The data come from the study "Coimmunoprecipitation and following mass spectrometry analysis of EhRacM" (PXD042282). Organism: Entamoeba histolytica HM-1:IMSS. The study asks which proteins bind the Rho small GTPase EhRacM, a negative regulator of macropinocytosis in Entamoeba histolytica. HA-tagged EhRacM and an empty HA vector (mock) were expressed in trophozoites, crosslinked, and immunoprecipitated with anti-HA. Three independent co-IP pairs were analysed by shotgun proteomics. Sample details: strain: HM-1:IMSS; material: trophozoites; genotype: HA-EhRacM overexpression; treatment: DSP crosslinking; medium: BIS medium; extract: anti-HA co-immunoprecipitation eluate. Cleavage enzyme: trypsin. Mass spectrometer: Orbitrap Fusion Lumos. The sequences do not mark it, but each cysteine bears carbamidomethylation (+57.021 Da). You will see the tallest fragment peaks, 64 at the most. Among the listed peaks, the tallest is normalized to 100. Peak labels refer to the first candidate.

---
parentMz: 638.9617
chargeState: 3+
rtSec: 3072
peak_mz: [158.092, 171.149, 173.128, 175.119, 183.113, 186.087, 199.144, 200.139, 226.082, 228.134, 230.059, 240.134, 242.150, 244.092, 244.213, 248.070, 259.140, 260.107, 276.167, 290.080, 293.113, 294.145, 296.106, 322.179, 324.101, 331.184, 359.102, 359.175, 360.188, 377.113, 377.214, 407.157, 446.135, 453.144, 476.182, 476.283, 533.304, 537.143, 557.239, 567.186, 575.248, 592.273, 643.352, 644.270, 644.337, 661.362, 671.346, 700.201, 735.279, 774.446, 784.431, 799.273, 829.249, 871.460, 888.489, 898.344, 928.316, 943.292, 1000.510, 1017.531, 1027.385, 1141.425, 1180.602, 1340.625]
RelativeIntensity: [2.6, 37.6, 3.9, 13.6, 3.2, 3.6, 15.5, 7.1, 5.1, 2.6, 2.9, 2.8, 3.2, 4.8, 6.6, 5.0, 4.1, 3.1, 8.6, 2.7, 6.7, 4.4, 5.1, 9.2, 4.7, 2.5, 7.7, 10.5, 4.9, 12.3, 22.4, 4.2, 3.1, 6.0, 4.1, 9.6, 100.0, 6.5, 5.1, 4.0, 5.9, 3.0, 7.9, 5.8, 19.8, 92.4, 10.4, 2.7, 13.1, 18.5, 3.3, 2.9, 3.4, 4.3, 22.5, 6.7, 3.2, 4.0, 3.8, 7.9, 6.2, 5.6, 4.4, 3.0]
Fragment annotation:
533.304,y5
661.362,y6
171.149,a2
888.489,y8
377.214,y3
644.337,y6-NH3
774.446,y7
199.144,b2
175.119,y1
735.279,b6
377.113,internal-CSE
359.175,b3
476.283,y4
322.179,y6-H2O^2+
276.167,y2
643.352,y6-H2O
1017.531,y9
359.102,internal-CSE-H2O
200.139,internal-NI-CO
898.344,b7
293.113,internal-YE
537.143,internal-CSEC
1027.385,b8
453.144,internal-ECY
575.248,b5
1141.425,b9
557.239,b5-H2O
226.082,internal-EN-H2O
296.106,internal-CY-CO
248.070,internal-CS
360.188,y3-NH3
244.092,internal-EN
324.101,internal-CY
1180.602,y10
871.460,y8-NH3
407.157,internal-YEN
259.140,y2-NH3
476.182,internal-VCSE
567.186,internal-CYEN
1000.510,y9-NH3
186.087,internal-QG
242.150,internal-IQ
260.107,internal-VC
1340.625,y11
230.059,internal-CS-H2O
290.080,internal-EC
228.134,internal-NI
158.092,y1-NH3
331.184,y6^2+
Proposed peptides:
* VVCSECYENIQGVTTR - near certain, 99%
Modifications: only the fixed ones; Calculated mass: 1913.8611 Da; From protein: EGF-like domain-containing protein (EHI_006980, A0A8U0WPN4); Residues: 573-588; Species: Entamoeba histolytica; Stretches of unproven order: S4-E5